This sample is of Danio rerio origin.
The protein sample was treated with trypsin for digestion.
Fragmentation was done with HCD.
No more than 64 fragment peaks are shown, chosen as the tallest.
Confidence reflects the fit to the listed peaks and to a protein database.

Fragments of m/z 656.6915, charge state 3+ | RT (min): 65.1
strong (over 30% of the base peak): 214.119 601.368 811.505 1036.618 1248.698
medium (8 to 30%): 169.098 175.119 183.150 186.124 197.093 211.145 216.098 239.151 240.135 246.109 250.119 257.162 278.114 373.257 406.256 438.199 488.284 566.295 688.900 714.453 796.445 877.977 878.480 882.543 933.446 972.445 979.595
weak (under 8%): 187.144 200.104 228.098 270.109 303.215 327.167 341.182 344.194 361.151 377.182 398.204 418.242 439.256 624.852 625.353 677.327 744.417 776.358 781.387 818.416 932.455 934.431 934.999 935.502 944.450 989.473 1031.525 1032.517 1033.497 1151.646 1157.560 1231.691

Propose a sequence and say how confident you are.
{"VNYSQKPDGPAPIIDVVR": "confident"}

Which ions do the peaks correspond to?
mz,ion
175.119,y1+
373.257,y3+
488.284,y4+
601.368,y5+
714.453,y6+
811.505,y7+
406.256,y7++
882.543,y8+
979.595,y9+
1036.618,y10+
1151.646,y11+
1248.698,y12+
624.852,y12++
688.900,y13++
796.445,y15++
877.977,y16++
934.999,y17++
214.119,b2+
377.182,b3+
932.455,b8+
989.473,b9+
1157.560,b11+
257.162,y2-NH3+
744.417,y14-NH3++
197.093,b2-NH3+
972.445,b9-NH3+
186.124,a2+
169.098,PA internal
183.150,PI-CO internal
211.145,PI internal
216.098,SQ internal
250.119,NY-CO internal
270.109,PDG internal
278.114,NY internal
341.182,KPD internal
344.194,SQK internal
398.204,KPDG internal
438.199,PDGPA internal
439.256,PIID internal
625.353,y12++ M+1
878.480,y16++ M+1
935.502,y17++ M+1

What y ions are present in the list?
y1, y3, y4, y5, y6, y7, y8, y9, y10, y11, y12, y13, y15, y16 and y17.